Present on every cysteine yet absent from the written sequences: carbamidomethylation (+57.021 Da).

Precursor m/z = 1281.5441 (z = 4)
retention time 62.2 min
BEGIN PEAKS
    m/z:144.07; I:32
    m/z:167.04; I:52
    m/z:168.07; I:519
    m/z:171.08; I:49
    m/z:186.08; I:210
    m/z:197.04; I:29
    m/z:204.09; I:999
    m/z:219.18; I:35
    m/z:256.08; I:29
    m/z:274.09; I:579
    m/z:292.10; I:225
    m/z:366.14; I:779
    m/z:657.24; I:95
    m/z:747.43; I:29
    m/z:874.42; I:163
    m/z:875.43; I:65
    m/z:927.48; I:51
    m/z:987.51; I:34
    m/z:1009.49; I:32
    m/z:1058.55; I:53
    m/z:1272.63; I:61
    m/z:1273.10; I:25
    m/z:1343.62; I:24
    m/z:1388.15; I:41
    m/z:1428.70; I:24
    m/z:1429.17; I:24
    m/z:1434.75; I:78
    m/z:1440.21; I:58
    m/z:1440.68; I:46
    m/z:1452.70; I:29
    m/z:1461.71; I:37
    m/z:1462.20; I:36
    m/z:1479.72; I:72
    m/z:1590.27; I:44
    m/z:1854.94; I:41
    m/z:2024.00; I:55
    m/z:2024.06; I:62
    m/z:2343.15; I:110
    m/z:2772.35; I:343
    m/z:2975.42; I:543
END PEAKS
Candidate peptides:
  NISDGFDGIPDNVDAALALPAHSYSGR plus an N-glycan near 2351 Da; its composition is open (very likely, 90%)
Peak identities:
m/z 874.42: y8
m/z 987.51: y9
m/z 1058.55: y10
m/z 1428.70: y14
m/z 2024.00: y20
m/z 2343.15: y23
m/z 1273.10: y25++
m/z 144.07: ox HexNAc fragment
m/z 168.07: ox HexNAc-2H2O
m/z 186.08: ox HexNAc-H2O
m/z 204.09: ox HexNAc
m/z 366.14: ox HexHexNAc
m/z 2772.35: Y0
m/z 2975.42: Y1

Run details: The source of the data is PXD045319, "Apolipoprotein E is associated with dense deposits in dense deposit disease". This one is from Homo sapiens. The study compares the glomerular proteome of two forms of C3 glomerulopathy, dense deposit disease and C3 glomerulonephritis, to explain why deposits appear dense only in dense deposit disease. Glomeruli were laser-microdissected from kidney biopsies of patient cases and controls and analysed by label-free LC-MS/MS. Sample conditions: material: laser-microdissected glomeruli (FFPE kidney biopsy); clinical group: dense deposit disease. Peptides were generated by digestion with trypsin.